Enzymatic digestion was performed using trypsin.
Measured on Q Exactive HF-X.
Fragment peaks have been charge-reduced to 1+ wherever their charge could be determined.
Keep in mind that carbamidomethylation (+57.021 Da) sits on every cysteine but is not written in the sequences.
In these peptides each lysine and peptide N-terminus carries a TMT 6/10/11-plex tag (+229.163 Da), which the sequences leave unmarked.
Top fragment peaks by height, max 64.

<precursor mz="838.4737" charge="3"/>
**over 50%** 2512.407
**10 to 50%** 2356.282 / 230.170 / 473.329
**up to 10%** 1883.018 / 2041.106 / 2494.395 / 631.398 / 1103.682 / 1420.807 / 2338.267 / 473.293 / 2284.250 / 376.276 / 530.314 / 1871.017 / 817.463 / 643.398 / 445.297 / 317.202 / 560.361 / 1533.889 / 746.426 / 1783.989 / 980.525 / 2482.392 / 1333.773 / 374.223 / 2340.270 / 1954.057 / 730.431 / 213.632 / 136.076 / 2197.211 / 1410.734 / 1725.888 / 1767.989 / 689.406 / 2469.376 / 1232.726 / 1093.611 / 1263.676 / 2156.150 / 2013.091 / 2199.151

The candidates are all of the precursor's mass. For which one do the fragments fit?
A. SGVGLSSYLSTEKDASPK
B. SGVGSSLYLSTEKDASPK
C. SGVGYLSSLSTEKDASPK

The peptide is SGVGLSSYLSTEKDASPK (A). The b and y ions that match come to 26 for A, 23 for B and 22 for C.

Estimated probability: 99%
Peak labels: 376.276 = y1 | 473.329 = y2 | 560.361 = y3 | 631.398 = y4 | 746.426 = y5 | 1103.682 = y6 | 1232.726 = y7 | 1333.773 = y8 | 1420.807 = y9 | 1533.889 = y10 | 1783.989 = y12 | 1871.017 = y13 | 2197.211 = y17 | 317.202 = b1 | 374.223 = b2 | 473.293 = b3 | 530.314 = b4 | 643.398 = b5 | 730.431 = b6 | 817.463 = b7 | 980.525 = b8 | 1093.611 = b9 | 1410.734 = b12 | 1767.989 = b13 | 1883.018 = b14 | 1954.057 = b15 | 1263.676 = b11-H2O | 445.297 = a3 | 136.076 = Imm-Y | 230.170 = tag ion